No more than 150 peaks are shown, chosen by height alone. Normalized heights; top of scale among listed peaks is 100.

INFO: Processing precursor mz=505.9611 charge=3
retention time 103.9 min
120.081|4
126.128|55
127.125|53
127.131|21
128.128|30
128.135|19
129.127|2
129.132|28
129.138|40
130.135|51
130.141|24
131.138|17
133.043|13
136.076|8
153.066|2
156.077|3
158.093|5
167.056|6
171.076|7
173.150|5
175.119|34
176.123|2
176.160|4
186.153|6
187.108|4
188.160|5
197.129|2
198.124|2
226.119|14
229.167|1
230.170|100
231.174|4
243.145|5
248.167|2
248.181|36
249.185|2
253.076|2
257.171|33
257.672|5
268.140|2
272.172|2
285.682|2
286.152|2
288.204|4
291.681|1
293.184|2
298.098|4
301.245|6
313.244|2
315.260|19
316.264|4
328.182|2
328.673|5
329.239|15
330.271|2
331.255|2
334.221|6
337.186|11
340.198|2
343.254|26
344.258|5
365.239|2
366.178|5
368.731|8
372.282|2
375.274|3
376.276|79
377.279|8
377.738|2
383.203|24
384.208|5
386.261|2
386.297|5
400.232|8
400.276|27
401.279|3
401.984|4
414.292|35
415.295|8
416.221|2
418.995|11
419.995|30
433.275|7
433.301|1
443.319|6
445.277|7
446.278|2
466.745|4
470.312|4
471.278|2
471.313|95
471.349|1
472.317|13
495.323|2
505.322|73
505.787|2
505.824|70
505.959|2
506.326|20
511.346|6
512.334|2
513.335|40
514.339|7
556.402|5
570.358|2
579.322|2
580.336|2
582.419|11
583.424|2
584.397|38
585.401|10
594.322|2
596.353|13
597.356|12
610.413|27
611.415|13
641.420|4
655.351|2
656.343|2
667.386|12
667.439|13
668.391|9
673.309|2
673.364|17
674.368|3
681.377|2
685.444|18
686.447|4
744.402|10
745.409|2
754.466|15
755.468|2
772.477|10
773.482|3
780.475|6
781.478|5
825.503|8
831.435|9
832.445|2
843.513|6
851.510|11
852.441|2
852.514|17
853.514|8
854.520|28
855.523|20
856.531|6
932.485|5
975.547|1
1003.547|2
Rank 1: [TMT6plex]-VAAITSAC[Carbamidomethyl]HK[TMT6plex] (prob. 99%)
Protein: Protein S100-P (S100P, P25815); Termini: one end was not made by the enzyme; Residues the ladder does not order: none
Fragment ions: reporter = 126.128, reporter = 127.125, reporter = 127.131, reporter = 128.128, reporter = 128.135, reporter = 129.127, reporter = 129.132, reporter = 129.138, reporter = 130.135, reporter = 130.141, reporter = 131.138, imm(C(cam)) = 133.043, tag ion = 230.170, tag ion iso1 = 231.174, y2^2 = 257.171, y2^2 iso1 = 257.672, int(C[Carbamidomethyl]H) = 298.098, a1 = 301.245, y3-17^2 = 328.673, b1 = 329.239, y3^2 = 337.186, a2 = 372.282, y1 = 376.276, y1 iso1 = 377.279, b2 = 400.276, b2 iso1 = 401.279, y5^2 = 416.221, a3 = 443.319, y6^2 = 466.745, b3 = 471.313, b3 iso1 = 472.317, y2-18 = 495.323, p^3 = 505.959, y2 = 513.335, y2 iso1 = 514.339, a4 = 556.402, b4 = 584.397, b4 iso1 = 585.401, y9^2 = 594.322, y3-18 = 655.351, y3-17 = 656.343, b5-18 = 667.439, y3 = 673.364, y3 iso1 = 674.368, b5 = 685.444, b5 iso1 = 686.447, y4 = 744.402, y4 iso1 = 745.409, b6-18 = 754.466, b6-18 iso1 = 755.468, b6 = 772.477, b6 iso1 = 773.482, b7-18 = 825.503, y5 = 831.435, y5 iso1 = 832.445, b7 = 843.513, y6 = 932.485, a8 = 975.547, b8 = 1003.547

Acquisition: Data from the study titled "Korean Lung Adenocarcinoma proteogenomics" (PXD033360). The material is from Homo sapiens. Recorded for this sample: material: lung tissue; clinical group: never-smoker lung adenocarcinoma without EGFR or ALK alteration; extract: tryptic peptides, high-pH reversed-phase fraction, global proteome; fraction: 7. Digestion enzyme: trypsin. The measurements used Q Exactive as the mass spectrometer and HCD for fragmentation.